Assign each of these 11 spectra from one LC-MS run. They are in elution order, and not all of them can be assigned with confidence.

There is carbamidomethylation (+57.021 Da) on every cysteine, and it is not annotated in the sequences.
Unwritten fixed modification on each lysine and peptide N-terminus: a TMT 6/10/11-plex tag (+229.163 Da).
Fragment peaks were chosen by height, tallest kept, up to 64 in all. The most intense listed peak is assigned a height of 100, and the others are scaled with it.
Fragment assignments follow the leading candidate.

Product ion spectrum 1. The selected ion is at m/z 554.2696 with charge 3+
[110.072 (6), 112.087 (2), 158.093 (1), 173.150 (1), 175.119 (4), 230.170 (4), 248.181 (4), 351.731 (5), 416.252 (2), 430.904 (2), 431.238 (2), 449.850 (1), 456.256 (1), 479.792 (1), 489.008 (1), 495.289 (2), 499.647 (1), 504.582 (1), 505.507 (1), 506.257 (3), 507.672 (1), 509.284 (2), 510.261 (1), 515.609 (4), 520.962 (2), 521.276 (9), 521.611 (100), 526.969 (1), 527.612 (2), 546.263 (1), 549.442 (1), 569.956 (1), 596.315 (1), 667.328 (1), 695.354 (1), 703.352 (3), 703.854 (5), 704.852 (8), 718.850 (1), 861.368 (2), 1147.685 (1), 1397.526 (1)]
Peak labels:
175.119	y1+ +R
351.731	b2++ +KD
416.252	b3++ +E
509.284	b5++ +GE
596.315	b7++ +SS
158.093	y1-NH3+
546.263	y5-H3PO4+
861.368	y8-H3PO4+
521.611	precursor-H3PO4+++
112.087	imm. R-NH3
230.170	tag ion
Peptide call: KDEGESSQS[Phospho]R
Match confidence: 50%
Alternatives: KDEGESS[Phospho]QSR, probability 5%; KDEGES[Phospho]SQSR, probability 5%
The peaks do not settle the modification site.

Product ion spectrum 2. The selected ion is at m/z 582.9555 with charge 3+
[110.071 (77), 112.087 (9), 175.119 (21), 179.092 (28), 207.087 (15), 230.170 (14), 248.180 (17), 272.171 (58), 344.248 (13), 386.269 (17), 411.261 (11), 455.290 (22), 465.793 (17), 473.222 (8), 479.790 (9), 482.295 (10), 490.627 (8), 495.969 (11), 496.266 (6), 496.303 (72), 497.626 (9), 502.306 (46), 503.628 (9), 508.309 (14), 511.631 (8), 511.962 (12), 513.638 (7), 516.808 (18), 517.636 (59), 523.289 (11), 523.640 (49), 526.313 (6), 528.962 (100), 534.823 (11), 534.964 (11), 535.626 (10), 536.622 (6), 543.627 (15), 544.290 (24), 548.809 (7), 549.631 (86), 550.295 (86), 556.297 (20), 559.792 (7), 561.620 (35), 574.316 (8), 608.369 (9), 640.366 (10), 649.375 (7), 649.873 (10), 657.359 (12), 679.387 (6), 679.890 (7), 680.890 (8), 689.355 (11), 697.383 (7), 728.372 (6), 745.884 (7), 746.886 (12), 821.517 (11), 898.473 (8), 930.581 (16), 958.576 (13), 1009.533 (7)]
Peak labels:
175.119	y1+ +R
272.171	y2+ +P
386.269	b1+ +R
548.809	y8-H3PO4++
455.290	b2-H3PO4+
689.355	b8-H3PO4++
550.295	precursor-H3PO4+++
561.620	precursor-CH4SO+++
112.087	imm. R-NH3
230.170	tag ion
Peptide call: RS[Phospho]PGM[Oxidation]PKS[Phospho]PR
Match confidence: 50%

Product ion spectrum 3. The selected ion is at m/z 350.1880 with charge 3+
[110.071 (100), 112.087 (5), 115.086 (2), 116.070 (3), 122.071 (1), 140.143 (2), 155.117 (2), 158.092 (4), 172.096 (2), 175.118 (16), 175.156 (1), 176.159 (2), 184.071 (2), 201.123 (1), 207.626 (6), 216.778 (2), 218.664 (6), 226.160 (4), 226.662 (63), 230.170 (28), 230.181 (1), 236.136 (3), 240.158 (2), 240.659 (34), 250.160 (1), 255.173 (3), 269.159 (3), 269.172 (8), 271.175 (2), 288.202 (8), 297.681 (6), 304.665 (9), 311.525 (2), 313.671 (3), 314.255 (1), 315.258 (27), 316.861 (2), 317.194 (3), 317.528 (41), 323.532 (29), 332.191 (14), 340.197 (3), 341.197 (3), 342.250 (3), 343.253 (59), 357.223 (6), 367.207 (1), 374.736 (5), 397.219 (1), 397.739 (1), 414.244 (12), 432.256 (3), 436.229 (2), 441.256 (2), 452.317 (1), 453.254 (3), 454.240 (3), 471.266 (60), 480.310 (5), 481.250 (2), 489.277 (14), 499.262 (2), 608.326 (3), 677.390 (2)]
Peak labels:
175.118	y1+ +R
288.202	y2+ +L
343.253	b1+ +I
480.310	b2+ +H
240.659	b2++
269.172	b3++ +G
297.681	b4++ +G
158.092	y1-NH3+
271.175	y2-NH3+
357.223	y3-H3PO4+
414.244	y4-H3PO4+
207.626	y4-H3PO4++
471.266	y5-H3PO4+
236.136	y5-H3PO4++
608.326	y6-H3PO4+
304.665	y6-H3PO4++
332.191	b5-H3PO4++
315.258	a1+
452.317	a2+
317.528	precursor-H3PO4+++
110.071	imm. H
112.087	imm. R-NH3
230.170	tag ion
Peptide call: IHGGS[Phospho]LR
Match confidence: 90%
Intensity explained: 70% | Bonds covered: 6 of 6 | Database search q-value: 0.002

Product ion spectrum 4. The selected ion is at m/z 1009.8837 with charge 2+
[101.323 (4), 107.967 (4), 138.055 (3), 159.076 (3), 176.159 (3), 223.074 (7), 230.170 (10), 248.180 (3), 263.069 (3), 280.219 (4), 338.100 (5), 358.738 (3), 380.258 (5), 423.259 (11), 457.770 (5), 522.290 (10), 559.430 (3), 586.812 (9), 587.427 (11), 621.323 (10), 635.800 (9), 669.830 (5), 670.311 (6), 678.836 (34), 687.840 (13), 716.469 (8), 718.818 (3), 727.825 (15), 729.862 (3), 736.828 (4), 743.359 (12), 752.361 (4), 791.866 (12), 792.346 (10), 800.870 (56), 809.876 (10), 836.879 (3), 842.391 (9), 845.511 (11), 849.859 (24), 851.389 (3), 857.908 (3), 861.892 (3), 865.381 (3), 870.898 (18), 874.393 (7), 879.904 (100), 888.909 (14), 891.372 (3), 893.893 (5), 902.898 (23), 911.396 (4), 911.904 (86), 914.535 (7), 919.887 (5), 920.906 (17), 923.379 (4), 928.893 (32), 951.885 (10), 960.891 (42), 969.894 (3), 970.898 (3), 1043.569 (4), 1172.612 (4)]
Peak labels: none made
Peptide call: none found

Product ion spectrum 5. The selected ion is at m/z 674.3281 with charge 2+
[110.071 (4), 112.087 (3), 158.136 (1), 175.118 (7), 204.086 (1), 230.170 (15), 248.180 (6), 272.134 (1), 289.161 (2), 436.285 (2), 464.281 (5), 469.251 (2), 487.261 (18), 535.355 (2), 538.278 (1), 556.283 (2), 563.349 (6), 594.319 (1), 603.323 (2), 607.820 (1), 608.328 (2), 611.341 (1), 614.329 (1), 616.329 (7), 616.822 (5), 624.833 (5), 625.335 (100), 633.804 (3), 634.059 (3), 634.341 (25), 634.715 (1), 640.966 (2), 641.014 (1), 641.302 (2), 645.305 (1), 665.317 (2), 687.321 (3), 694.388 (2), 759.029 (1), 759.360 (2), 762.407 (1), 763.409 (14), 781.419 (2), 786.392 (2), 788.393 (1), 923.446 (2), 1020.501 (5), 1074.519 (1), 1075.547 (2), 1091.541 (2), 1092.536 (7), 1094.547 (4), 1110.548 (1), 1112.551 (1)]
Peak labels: none made
Peptide call: no confident match

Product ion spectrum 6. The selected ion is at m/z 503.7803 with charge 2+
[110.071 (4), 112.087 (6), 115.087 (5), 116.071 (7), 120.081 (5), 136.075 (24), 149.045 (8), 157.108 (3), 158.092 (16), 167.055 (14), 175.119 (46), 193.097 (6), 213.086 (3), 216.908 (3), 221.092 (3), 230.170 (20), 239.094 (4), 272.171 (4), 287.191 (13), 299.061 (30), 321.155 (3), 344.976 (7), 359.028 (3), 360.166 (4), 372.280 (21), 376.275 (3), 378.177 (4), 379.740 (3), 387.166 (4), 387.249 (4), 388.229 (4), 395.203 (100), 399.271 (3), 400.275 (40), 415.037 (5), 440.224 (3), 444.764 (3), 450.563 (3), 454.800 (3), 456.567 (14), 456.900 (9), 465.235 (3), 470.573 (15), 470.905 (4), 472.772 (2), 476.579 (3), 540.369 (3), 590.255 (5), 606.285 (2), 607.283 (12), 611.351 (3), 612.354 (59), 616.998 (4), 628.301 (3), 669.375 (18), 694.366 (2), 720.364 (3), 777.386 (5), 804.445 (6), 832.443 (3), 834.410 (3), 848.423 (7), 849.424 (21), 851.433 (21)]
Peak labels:
175.119	y1+ +R
395.203	y3+ +GY
607.283	y5+ +PD
720.364	y6+ +I
287.191	b1+ +G
400.275	b2+ +I
612.354	b4+ +PD
669.375	b5+ +G
832.443	b6+ +Y
157.108	y1-H2O+
158.092	y1-NH3+
321.155	y2-NH3+
378.177	y3-NH3+
590.255	y5-NH3+
372.280	a2+
804.445	a6+
193.097	internal GY-CO
213.086	internal PD
221.092	internal GY
112.087	imm. R-NH3
136.075	imm. Y
230.170	tag ion
Peptide call: GIPDGYR
Match confidence: 65%

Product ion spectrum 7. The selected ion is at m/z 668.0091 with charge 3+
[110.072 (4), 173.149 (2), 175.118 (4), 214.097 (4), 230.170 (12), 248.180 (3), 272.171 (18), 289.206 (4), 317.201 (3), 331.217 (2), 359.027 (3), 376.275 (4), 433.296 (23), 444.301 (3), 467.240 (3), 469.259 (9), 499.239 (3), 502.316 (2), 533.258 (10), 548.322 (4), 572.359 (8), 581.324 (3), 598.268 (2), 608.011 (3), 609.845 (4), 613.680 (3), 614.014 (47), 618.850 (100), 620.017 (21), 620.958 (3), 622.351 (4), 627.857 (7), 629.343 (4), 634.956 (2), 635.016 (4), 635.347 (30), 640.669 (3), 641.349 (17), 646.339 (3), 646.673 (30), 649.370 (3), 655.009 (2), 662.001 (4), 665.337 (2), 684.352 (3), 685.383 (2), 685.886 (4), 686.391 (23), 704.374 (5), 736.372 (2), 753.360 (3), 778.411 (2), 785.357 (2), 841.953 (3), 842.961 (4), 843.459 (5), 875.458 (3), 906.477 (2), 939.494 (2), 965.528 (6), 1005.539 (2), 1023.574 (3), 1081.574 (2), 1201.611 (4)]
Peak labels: none made
Peptide call: unknown

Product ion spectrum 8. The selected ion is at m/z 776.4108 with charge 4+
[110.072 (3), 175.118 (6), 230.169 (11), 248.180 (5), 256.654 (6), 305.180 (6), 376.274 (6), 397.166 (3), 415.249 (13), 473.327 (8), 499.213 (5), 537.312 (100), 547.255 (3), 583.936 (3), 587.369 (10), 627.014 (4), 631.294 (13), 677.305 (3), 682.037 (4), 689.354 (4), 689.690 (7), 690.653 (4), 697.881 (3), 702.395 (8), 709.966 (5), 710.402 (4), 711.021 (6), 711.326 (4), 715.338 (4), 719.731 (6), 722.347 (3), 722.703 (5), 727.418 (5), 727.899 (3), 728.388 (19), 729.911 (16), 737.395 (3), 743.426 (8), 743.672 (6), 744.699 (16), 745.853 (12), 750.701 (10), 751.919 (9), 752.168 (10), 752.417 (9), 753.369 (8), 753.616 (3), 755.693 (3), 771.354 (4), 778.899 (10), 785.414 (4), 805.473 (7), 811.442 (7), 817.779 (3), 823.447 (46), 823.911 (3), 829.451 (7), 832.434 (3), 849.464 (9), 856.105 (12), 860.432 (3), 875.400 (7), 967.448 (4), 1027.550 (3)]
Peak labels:
175.118	y1+ +R
537.312	y5+
415.249	b3+ +GGA
805.473	b7+
785.414	b22+++
856.105	b24+++ +PD
752.417	b14-NH3++
751.919	precursor-H3PO4++++
230.169	tag ion
752.168	precursor-H3PO4++++ iso1
Peptide call: GGAPPPVPPPNRPGGSGRPS[Phospho]LVPDPPAPR
Match confidence: 30%
Alternatives: GGAPPPVPPPNRPGGS[Phospho]GRPSLVPDPPAPR, probability 30%
The peaks do not settle the modification site.

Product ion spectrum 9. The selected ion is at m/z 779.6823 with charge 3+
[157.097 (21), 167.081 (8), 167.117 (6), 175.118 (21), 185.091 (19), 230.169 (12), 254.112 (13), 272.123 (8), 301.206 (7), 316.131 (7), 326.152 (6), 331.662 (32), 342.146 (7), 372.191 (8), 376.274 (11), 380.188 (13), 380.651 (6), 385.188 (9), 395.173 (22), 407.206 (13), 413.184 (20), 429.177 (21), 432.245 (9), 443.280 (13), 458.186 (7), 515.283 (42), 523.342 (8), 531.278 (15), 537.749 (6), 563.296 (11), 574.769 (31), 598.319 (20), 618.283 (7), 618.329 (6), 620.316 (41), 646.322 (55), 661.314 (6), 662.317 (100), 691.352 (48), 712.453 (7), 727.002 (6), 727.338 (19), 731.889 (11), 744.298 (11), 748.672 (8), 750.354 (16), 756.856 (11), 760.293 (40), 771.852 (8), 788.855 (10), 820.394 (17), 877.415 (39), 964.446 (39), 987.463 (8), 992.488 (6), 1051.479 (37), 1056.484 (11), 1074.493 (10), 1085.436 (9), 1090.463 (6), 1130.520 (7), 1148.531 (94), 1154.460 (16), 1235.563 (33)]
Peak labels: none made
Peptide call: not identified

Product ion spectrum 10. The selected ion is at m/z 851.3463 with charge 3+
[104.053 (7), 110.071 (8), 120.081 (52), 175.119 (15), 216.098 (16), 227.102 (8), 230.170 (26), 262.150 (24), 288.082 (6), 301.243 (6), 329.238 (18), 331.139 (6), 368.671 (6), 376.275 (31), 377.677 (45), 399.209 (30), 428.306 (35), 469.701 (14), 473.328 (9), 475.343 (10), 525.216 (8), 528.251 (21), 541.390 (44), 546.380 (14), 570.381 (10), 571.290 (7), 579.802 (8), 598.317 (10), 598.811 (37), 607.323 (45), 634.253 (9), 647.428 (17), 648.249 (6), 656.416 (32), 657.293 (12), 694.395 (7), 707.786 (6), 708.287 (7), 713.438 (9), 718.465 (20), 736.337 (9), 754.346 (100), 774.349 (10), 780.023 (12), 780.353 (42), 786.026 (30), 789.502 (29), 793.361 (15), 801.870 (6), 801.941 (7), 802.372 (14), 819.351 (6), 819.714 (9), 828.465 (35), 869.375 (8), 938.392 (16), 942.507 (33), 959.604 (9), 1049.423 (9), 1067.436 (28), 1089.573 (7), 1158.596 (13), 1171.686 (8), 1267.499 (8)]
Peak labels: none made
Peptide call: none found

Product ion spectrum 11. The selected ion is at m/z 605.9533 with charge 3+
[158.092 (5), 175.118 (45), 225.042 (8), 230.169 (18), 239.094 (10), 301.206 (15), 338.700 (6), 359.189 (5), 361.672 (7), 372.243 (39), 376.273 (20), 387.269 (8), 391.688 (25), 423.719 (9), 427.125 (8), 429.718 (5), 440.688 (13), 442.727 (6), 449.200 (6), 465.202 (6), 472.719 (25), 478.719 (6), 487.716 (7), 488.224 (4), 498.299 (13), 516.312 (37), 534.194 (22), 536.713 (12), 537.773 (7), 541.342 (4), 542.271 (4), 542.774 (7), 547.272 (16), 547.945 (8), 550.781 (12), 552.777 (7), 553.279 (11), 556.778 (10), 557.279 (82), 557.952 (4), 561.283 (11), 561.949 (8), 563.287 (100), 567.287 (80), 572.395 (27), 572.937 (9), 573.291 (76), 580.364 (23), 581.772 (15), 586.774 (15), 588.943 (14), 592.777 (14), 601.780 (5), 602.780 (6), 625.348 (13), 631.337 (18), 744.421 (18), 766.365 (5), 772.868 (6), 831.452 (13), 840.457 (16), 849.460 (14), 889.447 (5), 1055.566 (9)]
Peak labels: none made
Peptide call: no confident match

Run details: The sample derives from Danio rerio. Conditions of this sample: material: liver; extract: IMAC phosphopeptide enrichment; tmt mix: wild type and elovl6 knockout livers. The proteins underwent trypsin digestion. Instrument and fragmentation method: Q Exactive Plus, HCD.